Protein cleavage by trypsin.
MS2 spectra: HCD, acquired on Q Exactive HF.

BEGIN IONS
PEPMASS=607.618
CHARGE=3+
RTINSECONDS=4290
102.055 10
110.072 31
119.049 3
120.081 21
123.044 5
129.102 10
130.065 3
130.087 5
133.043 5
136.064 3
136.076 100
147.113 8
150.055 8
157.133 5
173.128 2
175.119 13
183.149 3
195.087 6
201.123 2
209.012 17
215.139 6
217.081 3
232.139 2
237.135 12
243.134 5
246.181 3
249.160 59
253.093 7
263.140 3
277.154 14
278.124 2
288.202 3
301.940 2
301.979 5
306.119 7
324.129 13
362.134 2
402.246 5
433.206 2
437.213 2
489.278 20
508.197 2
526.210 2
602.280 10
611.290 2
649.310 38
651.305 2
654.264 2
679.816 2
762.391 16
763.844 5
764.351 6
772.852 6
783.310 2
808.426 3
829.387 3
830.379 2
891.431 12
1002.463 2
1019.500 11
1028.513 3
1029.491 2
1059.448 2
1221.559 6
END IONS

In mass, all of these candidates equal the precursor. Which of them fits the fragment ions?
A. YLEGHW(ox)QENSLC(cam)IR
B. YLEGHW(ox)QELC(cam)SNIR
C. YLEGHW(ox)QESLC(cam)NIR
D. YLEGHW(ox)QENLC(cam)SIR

Candidate B.

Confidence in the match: 0.90
Ions assigned:
- imm(E), 102.06
- imm(H), 110.07
- imm(C(cam)), 133.04
- imm(Y), 136.08
- y1+, 175.12
- internal GH, 195.09
- internal LE-CO, 215.14
- internal LE, 243.13
- a2+, 249.16
- b2+, 277.15
- y2+, 288.20
- internal EGH-H2O, 306.12
- internal EGH, 324.13
- y3+, 402.25
- y7-H2O++, 437.21
- y4+, 489.28
- y9-H2O++, 602.28
- y9++, 611.29
- y5+, 649.31
- y10++, 679.82
- y6+, 762.39
- y12-H2O++, 763.84
- y12-H2O++ iso1, 764.35
- y12++, 772.85
- y13++, 829.39
- y7+, 891.43
- y8-NH3+, 1002.46
- y8+, 1019.50
- b8+, 1059.45
- y9+, 1221.56